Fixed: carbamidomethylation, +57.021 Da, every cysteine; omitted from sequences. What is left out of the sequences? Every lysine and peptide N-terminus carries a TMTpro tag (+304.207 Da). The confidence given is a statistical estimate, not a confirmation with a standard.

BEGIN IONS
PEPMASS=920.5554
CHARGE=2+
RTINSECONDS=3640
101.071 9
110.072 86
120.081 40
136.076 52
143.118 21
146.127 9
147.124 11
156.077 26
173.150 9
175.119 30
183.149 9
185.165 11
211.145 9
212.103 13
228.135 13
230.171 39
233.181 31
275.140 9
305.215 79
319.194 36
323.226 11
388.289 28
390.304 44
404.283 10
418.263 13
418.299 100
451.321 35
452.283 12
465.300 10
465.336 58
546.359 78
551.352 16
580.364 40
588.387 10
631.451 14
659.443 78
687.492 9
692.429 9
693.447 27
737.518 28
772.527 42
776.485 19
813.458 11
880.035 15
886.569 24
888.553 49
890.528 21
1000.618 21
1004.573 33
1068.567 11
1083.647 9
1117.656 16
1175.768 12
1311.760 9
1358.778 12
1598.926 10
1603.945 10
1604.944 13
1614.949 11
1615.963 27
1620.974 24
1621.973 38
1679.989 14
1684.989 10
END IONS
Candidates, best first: unidentified

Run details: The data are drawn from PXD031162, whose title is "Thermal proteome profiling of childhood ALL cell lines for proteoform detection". Organism of origin: Homo sapiens. Sample conditions: material: cells; health: childhood B cell precursor acute lymphoblastic leukemia; extract: soluble protein after heat treatment; fraction: 55. Digested with trypsin. The instrument was Q Exactive HF, and the fragmentation method was HCD.